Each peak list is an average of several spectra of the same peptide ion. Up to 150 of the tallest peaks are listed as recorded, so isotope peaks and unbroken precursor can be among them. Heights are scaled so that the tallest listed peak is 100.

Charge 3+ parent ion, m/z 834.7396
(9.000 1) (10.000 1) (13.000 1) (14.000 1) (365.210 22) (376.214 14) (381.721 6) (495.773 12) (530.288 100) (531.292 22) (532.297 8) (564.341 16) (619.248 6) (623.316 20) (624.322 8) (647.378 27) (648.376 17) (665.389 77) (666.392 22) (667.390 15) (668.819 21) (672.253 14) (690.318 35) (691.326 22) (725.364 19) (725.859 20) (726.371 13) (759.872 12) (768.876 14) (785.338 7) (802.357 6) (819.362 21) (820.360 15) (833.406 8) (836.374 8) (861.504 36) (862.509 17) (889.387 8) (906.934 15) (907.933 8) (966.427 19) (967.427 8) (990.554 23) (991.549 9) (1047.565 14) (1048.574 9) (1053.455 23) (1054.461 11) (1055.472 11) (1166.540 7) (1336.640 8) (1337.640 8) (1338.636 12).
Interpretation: HVITLTPVEGC[Carbamidomethyl]EISFEC[Carbamidomethyl]PGPLF
Confidence: 99%
Modified residues: carbamidomethylation on C11 and carbamidomethylation on C17
Molecular formula: C113H172N26O34S2
Theoretical neutral mass: 2501.1971 Da
Matched intensity: 91%
Bond coverage: 13 of 21
Peaks accounted for: 530.288 is y5 | 665.389 is b6 | 861.504 is b8 | 690.318 is y6 | 647.378 is b6-H2O | 1053.455 is y9 | 990.554 is b9 | 691.326 is y6 isotope | 531.292 is y5 isotope | 365.210 is internal PGPL | 666.392 is b6 isotope | 668.819 is b12 2+ | 819.362 is y7 | 725.859 is b13 2+ isotope | 966.427 is y8 | 725.364 is b13 2+ | 862.509 is b8 isotope | 648.376 is b6-H2O isotope | 564.341 is b5 | 906.934 is b16 2+ | 820.360 is y7 isotope | 667.390 is b6 2nd isotope | 1047.565 is b10 | 672.253 is internal PVEGC[Carbamidomethyl]E | 376.214 is y3 | 768.876 is b14 2+ | 726.371 is b13 2+ 2nd isotope | 495.773 is b9 2+ | 759.872 is b14-H2O 2+ | 1338.636 is b12 2nd isotope | 1054.461 is y9 isotope | 1055.472 is y9 2nd isotope | 991.549 is b9 isotope | 1048.574 is b10 isotope | 1336.640 is b12 | 1337.640 is b12 isotope | 532.297 is y5 2nd isotope | 967.427 is y8 isotope | 1166.540 is y10 | 381.721 is b7 2+

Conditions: Species sampled: Zea mays. Ions fragmented via CID.